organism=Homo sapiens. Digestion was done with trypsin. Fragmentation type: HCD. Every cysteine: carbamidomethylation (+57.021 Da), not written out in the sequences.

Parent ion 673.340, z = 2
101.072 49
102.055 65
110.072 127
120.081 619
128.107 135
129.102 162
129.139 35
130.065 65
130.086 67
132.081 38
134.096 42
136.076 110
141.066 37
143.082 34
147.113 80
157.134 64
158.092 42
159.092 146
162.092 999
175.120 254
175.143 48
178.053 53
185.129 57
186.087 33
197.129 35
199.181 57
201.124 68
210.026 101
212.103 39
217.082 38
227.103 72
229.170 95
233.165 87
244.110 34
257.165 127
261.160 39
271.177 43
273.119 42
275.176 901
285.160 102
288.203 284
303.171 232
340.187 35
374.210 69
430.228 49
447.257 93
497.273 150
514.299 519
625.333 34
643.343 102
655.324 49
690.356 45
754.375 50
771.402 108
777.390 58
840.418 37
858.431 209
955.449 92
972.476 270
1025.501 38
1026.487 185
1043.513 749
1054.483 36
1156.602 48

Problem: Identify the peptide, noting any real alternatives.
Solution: [Acetyl]-FIANSQEPEIR
P(correct): 99%

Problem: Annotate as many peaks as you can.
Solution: immonium Q = 101.072; immonium E = 102.055; immonium F = 120.081; int. IA-CO = 157.134; y1-NH3 = 158.092; a1 = 162.092; y1 = 175.120; int. IA = 185.129; int. AN = 186.087; int. EP = 227.103; y2-NH3 = 271.177; int. ANS = 273.119; a2 = 275.176; b2-H2O = 285.160; y2 = 288.203; b2 = 303.171; int. PEI = 340.187; b3 = 374.210; y4-NH3 = 497.273; y4 = 514.299; y5-H2O = 625.333; y5 = 643.343; y6-NH3 = 754.375; y6 = 771.402; y7-H2O = 840.418; y7 = 858.431; y8-NH3 = 955.449; y8 = 972.476; y9-H2O = 1025.501; y9-NH3 = 1026.487; y9 = 1043.513; y10 = 1156.602

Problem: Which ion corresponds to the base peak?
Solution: mz=162.092; ion=a1; description=the first residue (F), charge 1+, minus CO